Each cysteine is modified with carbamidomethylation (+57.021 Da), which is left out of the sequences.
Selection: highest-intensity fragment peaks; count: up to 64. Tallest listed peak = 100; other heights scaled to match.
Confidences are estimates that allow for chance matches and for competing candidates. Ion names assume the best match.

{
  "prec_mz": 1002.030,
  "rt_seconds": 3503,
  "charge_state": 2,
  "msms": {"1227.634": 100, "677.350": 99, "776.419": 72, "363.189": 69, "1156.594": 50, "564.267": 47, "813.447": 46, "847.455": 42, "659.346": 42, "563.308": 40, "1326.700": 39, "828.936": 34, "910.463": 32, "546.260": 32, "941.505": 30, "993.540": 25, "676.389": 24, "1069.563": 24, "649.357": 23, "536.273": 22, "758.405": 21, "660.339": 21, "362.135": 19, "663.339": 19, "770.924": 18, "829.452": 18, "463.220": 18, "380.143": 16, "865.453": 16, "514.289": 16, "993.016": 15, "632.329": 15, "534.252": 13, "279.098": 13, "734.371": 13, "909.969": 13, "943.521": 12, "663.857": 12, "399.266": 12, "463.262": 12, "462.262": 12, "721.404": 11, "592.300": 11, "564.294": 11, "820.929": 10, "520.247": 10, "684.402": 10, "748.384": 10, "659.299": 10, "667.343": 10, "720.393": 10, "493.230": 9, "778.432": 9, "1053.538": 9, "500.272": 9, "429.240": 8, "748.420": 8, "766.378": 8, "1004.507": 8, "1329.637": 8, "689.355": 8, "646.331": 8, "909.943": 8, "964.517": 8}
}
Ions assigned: y3 +SEK 363.189, y4 +V 462.262, y5 +T 563.308, y6 +L 676.389, y7 +H 813.447, y8 +Q 941.505, y9 +Q 1069.563, y10 +S 1156.594, y11 +A 1227.634, y12 +V 1326.700, y12++ 663.857, y13++ +L 720.393, y14++ +T 770.924, y16++ +YD 909.969, b4 463.220, b5 +T 564.267, b6 +L 677.350, b7 +V 776.419, b8 +A 847.455, b15++ 820.929, b5-H2O 546.260, b6-H2O 659.346, b7-H2O 758.405, b8-H2O 829.452, a5 536.273, a6 649.357, a7 748.420, prec-H2O++ 993.016, internal YD 279.098, internal YDT-H2O 362.135, internal YDT 380.143, internal LYDT 493.230
Best candidate: ALYDTLVASQQHLTVSEK
Confidence: 99%
PTMs: none
Bond coverage: 13 of 17
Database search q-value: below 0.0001
Neutral mass: 2002.045 Da
Order taken from the database: A1-L2, Y3-D4, S16-K18

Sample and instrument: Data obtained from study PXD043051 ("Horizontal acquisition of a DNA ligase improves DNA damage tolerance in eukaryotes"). The sample was sourced from Adineta vaga. Sample conditions: material: whole animal soluble protein extract. Enzymatic digestion was performed using trypsin. The mass spectrometer used for acquisition was timsTOF Pro.